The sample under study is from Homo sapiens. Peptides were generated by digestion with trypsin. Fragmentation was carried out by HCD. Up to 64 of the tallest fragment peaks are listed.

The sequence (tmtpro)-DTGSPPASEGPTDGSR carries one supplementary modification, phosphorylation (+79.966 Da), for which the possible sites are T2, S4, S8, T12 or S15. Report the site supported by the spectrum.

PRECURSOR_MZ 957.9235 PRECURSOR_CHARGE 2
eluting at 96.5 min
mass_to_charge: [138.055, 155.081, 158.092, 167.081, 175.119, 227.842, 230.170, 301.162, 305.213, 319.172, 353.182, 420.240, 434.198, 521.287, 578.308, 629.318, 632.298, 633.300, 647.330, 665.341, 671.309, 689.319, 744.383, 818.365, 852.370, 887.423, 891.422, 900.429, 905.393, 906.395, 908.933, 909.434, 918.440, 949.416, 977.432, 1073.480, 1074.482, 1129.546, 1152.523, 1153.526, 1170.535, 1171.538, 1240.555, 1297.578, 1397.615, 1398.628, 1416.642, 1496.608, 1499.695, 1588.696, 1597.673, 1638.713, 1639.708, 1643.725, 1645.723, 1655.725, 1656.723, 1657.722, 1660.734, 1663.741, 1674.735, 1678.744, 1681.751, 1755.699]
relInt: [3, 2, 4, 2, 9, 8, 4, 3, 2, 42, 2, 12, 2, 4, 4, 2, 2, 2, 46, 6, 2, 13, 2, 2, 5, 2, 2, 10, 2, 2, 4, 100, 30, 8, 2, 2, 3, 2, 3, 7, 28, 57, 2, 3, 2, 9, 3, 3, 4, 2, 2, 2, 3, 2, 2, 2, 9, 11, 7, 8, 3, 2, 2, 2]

The peptide is (tmtpro)-DTGS(ph)PPASEGPTDGSR; the site is S4. Agreement with b2 at 521.287 and b3 at 578.308 is found for S4 but not for T2. It is S4, and not S8, that fits y9 at 905.393, y11 at 1073.480 and y12 at 1170.535. When tested against y7 at 689.319, y8 at 818.365 and y12 at 1170.535, the placement at S4 holds and the placement at T12 does not.

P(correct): 99%
Marked peaks: 647.330 [b4-H3PO4], 319.172 [y3], 1170.535 [y12], 689.319 [y7], 420.240 [b1], 175.119 [y1], 949.416 [parent-NH3 2+], 908.933 [parent-H3PO4 2+], 158.092 [y1-NH3], 578.308 [b3], 521.287 [b2], 1152.523 [y12-H2O], 301.162 [y3-H2O], 1074.482 [y11 M+1], 818.365 [y8], 906.395 [y9 M+1], 305.213 [intact tag], 1073.480 [y11], 905.393 [y9], 1397.615 [y15-H3PO4], 744.383 [b5-H3PO4], 632.298 [y6], 434.198 [y4], 671.309 [y7-H2O], 353.182 [internal PPAS]